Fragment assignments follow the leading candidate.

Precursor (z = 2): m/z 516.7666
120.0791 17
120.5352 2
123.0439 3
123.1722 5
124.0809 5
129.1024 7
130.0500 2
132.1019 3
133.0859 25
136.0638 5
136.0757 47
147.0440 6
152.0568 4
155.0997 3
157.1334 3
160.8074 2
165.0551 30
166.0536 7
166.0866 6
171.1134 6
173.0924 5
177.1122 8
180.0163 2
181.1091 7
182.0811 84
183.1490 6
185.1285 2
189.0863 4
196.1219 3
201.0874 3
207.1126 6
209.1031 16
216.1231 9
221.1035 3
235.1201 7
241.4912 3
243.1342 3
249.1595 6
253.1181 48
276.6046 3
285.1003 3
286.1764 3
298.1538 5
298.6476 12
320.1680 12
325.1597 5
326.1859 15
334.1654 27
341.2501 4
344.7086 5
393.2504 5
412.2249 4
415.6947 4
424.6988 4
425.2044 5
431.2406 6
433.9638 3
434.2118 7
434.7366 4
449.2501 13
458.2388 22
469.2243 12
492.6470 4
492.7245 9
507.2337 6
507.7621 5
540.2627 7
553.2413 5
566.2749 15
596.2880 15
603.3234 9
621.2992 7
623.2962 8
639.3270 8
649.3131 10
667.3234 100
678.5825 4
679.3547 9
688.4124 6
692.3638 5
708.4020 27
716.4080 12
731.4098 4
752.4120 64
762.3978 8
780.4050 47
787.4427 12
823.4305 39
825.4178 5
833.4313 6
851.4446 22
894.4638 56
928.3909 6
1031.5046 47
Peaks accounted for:
y1: 182.0811
y2: 253.1181
b4: 449.2501
b5: 596.2880
b5++: 298.6476
b6: 667.3234
b6++: 334.1654
b7: 780.4050
b8: 851.4446
b4-H2O: 431.2406
b4-H2O++: 216.1231
b6-CH4SO: 603.3234
b6-H2O: 649.3131
b6-H2O++: 325.1597
b7-CH4SO: 716.4080
b7-H2O: 762.3978
b8-CH4SO: 787.4427
b8-H2O: 833.4313
a2: 171.1134
a6: 639.3270
a7: 752.4120
parent-H2O++: 507.7621
LHM(+15.99)A internal: 469.2243
PLHM(+15.99)A internal: 566.2749
PLHM(+15.99)AI internal: 679.3547
Y immonium: 136.0757
Best match: TPLHM(+15.99)AIAY, probability 99%
Calculated monoisotopic mass: 1031.5110 Da | Bonds covered: 5 of 8 | Precursor neutral mass: 1031.519 Da | Order not shown by the fragments: T1-H4

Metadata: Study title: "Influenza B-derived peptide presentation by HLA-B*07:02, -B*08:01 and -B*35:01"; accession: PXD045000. The sample analysed here came from Homo sapiens. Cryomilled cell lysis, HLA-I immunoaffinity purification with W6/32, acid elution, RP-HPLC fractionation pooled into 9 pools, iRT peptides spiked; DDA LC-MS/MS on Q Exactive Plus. Sample details: strain: C1R.B*35:01; material: B-lymphoblastoid cells; genotype: transfected with HLA-B*35:01; treatment: uninfected; extract: HLA class I peptides immunopurified with W6/32 antibody; fraction: pool 2. Protease digestion: not performed.